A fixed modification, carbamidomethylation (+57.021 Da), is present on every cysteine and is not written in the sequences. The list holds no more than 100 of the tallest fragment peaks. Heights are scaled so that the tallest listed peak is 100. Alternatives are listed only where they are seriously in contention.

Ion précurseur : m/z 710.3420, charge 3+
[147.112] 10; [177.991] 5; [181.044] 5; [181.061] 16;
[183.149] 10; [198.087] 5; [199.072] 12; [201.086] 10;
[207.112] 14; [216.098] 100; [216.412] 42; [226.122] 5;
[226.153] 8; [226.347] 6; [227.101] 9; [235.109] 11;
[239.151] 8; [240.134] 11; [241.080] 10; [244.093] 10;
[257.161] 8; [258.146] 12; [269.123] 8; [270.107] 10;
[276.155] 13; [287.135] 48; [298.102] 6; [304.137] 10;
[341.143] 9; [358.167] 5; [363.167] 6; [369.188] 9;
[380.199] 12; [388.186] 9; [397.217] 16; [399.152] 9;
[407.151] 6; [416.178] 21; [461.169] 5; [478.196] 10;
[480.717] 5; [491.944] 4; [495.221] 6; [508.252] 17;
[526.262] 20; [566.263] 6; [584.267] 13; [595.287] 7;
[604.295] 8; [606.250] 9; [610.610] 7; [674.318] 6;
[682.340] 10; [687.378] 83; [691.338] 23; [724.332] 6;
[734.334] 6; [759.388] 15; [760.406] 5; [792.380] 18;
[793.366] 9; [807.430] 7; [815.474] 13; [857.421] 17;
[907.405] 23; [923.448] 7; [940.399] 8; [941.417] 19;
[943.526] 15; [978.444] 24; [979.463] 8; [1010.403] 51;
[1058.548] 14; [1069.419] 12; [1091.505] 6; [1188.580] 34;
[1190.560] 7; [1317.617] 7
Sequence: SQAEPGNKEPLADTSSNQQK
Probability: 99%
Alternative assignments: nothing close
Chemical formula: C86H141N27O36; Precursor error: +0.4 ppm; Matched intensity: 44%; Backbone bonds with an ion: 11 of 19; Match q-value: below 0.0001; From protein: YLP motif-containing protein 1 (YLPM1, E1BGC5); Protein positions: 855-874; Taxon: Bos taurus; Neutral mass: 2128.004 Da
Peak identities:
| m/z | ion |
|---|---|
| 147.112 | y1 |
| 198.087 | b2-H2O |
| 199.072 | b2-NH3 |
| 216.098 | b2 |
| 257.161 | y2-H2O |
| 258.146 | y2-NH3 |
| 269.123 | b3-H2O |
| 270.107 | b3-NH3 |
| 287.135 | b3 |
| 388.186 | y7-NH3++ |
| 397.217 | internal PGNK |
| 399.152 | b4-NH3 |
| 416.178 | b4 |
| 480.717 | y9-H2O++ |
| 495.221 | b5-H2O |
| 526.262 | internal PGNKE |
| 604.295 | y5 |
| 674.318 | y6-NH3 |
| 691.338 | y6 |
| 792.380 | y7 |
| 857.421 | y16++ |
| 907.405 | y8 |
| 941.417 | b9 |
| 978.444 | y9 |
| 1188.580 | y11 |
| 1317.617 | y12 |

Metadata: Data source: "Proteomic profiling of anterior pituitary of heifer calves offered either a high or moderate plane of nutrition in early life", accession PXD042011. The biological source of the sample is Bos taurus. Experimental condition: material: anterior pituitary; time: 21 weeks of age. Digestion of the proteins employed trypsin. Fragmentation by HCD; spectra measured on Q Exactive HF.